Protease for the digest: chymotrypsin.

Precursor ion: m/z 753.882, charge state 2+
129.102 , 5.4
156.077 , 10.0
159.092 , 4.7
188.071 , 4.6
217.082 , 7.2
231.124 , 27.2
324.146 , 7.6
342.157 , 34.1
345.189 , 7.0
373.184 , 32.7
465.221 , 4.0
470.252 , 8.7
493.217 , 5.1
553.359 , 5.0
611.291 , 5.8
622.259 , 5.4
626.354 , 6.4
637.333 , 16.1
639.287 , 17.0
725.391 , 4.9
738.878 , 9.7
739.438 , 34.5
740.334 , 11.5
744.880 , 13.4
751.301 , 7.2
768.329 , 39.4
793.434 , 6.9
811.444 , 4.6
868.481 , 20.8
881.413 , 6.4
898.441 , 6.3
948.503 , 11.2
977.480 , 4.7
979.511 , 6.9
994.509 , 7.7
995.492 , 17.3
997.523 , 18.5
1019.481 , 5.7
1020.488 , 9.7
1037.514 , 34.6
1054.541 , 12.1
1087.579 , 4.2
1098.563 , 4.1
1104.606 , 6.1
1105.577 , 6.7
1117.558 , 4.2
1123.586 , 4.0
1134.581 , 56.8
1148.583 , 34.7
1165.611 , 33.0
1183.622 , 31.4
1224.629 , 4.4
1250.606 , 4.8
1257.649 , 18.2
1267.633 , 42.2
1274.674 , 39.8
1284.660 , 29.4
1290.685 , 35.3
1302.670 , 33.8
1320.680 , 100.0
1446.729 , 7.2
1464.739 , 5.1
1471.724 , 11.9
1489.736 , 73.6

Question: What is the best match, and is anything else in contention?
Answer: SERHEEIRKHW
Chance of being right: 99%

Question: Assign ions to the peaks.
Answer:
| m/z | ion |
|---|---|
| 159.09 | imm(W) |
| 217.08 | b2 |
| 324.15 | y2-H2O |
| 342.16 | y2 |
| 345.19 | a3 |
| 373.18 | b3 |
| 470.25 | y3 |
| 493.22 | b4-NH3 |
| 611.29 | a5 |
| 622.26 | b5-NH3 |
| 626.35 | y4 |
| 637.33 | y9-NH3^2 |
| 639.29 | b5 |
| 739.44 | y5 |
| 740.33 | a6 |
| 744.88 | precursor-H2O^2 |
| 751.30 | b6-NH3 |
| 768.33 | b6 |
| 868.48 | y6 |
| 881.41 | b7 |
| 979.51 | y7-H2O |
| 997.52 | y7 |
| 1020.49 | b8-NH3 |
| 1037.51 | b8 |
| 1117.56 | y8-NH3 |
| 1134.58 | y8 |
| 1148.58 | b9-NH3 |
| 1165.61 | b9 |
| 1274.67 | a10 |
| 1284.66 | b10-H2O |
| 1290.69 | y9 |
| 1302.67 | b10 |

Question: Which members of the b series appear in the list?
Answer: b2, b3, b5, b6, b7, b8, b9 and b10.

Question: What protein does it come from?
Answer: Large ribosomal subunit protein eL8 (rpl-7A, Q966C6), residues 228 to 238.

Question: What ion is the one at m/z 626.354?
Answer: Peak m/z 626.354 -> y4: the last 4 residues (RKHW), charge 1+.

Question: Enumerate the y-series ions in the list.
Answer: y2, y3, y4, y5, y6, y7, y8 and y9.